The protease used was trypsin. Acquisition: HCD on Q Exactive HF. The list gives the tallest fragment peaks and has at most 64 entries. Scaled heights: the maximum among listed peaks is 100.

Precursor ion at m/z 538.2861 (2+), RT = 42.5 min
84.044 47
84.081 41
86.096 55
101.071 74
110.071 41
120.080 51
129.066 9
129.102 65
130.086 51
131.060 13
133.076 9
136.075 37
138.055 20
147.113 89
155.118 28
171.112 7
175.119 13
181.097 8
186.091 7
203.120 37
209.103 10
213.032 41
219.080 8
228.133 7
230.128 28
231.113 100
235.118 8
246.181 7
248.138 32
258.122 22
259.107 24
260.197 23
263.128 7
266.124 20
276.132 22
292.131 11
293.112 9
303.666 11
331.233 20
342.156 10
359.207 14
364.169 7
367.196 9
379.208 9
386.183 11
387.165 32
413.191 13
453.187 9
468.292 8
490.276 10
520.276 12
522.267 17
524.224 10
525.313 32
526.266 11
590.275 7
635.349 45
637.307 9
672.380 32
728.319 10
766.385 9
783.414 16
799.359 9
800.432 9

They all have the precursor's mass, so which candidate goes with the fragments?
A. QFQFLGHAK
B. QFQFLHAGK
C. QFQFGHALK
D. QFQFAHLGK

C - QFQFGHALK.

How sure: secure, 99%
Assigned peaks:
ion	m/z
y1	147.113
y2	260.197
y3	331.233
y4	468.292
y5	525.313
y6	672.380
y7	800.432
b2	276.132
y1-18	129.102
y1-17	130.086
y7-17	783.414
b2-18	258.122
b2-17	259.107
b3-18	386.183
b3-17	387.165
b5-18	590.275
b6-17	728.319
b6-18^2+	364.169
a1	101.071
a2	248.138
internal HA	209.103
internal GHA	266.124
internal FGH	342.156
internal GHAL	379.208
internal FGHA	413.191
imm Q-17	84.044
imm K-17	84.081
imm L/I	86.096
imm H	110.071
imm F	120.080